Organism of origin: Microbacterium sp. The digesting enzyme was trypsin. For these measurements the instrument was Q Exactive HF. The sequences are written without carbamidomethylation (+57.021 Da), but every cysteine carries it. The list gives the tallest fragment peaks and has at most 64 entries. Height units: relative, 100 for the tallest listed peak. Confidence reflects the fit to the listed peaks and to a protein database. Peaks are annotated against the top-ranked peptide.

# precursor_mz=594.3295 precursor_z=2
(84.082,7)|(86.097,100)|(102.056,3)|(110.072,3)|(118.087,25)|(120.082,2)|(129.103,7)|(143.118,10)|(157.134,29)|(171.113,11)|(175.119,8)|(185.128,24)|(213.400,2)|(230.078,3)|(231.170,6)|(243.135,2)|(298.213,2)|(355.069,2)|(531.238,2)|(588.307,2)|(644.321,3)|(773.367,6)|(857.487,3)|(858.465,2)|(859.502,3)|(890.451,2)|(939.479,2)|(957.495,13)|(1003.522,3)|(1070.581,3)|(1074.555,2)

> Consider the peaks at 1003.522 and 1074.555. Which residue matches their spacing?
gap=71.033; residue=alanine (A); residue mass=71.037

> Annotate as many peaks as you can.
84.082 Imm-K-NH3, 86.097 Imm-L/I, 102.056 Imm-E, 118.087 y1+, 143.118 internal GL-CO, 157.134 a2+, 171.113 internal GL, 185.128 b2+, 231.170 y2+, 243.135 internal LE, 298.213 b3+, 890.451 y8+, 939.479 b9-H2O+, 957.495 b9+, 1003.522 y9+, 1070.581 b10+, 1074.555 y10+

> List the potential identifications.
{"LALEKDTEGLV": "firm, 99%"}